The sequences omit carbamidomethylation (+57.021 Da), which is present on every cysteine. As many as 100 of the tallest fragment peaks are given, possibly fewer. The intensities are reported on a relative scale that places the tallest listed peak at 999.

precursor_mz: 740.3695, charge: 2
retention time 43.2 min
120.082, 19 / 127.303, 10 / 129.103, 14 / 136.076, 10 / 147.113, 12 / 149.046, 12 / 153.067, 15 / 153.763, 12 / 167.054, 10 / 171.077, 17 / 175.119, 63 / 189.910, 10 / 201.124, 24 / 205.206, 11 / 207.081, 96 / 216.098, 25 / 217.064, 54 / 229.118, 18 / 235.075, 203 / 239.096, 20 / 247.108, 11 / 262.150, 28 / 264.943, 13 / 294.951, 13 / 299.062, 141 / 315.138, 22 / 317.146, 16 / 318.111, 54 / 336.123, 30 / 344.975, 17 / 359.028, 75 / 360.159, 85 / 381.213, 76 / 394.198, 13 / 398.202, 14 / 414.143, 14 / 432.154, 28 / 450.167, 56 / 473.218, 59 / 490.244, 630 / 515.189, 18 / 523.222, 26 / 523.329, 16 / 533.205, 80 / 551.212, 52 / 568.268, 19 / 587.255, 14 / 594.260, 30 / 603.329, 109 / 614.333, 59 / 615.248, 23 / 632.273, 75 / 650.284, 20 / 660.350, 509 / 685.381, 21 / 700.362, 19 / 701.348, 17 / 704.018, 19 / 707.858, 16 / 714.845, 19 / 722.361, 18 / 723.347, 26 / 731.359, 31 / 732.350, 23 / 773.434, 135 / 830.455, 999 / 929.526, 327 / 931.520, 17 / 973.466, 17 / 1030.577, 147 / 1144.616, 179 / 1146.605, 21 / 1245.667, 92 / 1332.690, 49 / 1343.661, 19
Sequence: M(ox)STNTVGLGLPMSR - confident
PTMs: oxidation on M1
Molecular formula: C60H106N18O21S2
Precursor mass error: +1.6 ppm
Bond coverage: 12 of 13
Order not shown by the fragments: P11-M12
Labelled peaks: b2-CH4SO at 171.077; y1 at 175.119; internal TV at 201.124; a2 at 207.081; internal TN at 216.098; b2-H2O at 217.064; b2 at 235.075; y2 at 262.150; internal TNT at 317.146; b3-H2O at 318.111; b3 at 336.123; b4-H2O at 432.154; b4 at 450.167; y4-NH3 at 473.218; y4 at 490.244; a5 at 523.222; b5-H2O at 533.205; b5 at 551.212; y5 at 603.329; y12-H2O++ at 614.333; b6-H2O at 632.273; b6 at 650.284; y6 at 660.350; precursor-H2O++ at 731.359; y7 at 773.434; y8 at 830.455; y9 at 929.526; b10-NH3 at 973.466; y10 at 1030.577; y11 at 1144.616; y12 at 1245.667; y13 at 1332.690

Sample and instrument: Taxon: Homo sapiens. Fragmentation | HCD.